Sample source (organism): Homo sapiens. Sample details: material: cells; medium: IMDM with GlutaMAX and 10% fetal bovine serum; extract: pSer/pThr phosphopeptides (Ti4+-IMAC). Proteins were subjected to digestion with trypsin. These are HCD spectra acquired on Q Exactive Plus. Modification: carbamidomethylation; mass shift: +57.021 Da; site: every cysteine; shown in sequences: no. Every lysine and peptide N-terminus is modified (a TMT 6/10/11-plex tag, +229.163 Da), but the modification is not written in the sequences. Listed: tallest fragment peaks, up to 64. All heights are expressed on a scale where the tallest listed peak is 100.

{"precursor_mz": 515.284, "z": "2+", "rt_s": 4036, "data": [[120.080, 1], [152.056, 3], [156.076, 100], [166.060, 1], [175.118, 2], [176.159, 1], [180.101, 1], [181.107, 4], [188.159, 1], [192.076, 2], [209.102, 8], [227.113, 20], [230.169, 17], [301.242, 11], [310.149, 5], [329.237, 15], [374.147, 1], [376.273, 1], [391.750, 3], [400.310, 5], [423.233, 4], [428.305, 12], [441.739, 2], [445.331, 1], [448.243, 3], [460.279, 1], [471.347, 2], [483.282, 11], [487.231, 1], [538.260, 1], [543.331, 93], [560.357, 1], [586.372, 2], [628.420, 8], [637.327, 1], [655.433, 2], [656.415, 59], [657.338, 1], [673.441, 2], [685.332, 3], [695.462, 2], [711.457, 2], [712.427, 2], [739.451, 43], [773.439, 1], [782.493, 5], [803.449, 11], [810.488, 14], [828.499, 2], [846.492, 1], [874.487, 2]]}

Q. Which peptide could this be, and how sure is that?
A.
1. VVDLM[+15.9949]AH	confident, 99%

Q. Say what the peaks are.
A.
mz,ion
156.076,y1
209.102,y2-H2O
227.113,y2
230.169,cleaved tag
301.242,a1
310.149,y3-CH4SO
329.237,b1
374.147,y3
400.310,a2
423.233,y4-CH4SO
428.305,b2
483.282,parent-CH4SO²⁺
487.231,y4
538.260,y5-CH4SO
543.331,b3
628.420,a4
637.327,y6-CH4SO
656.415,b4
739.451,b5-CH4SO
803.449,b5
810.488,b6-CH4SO
846.492,a6
874.487,b6

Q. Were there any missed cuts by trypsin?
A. No missed sites.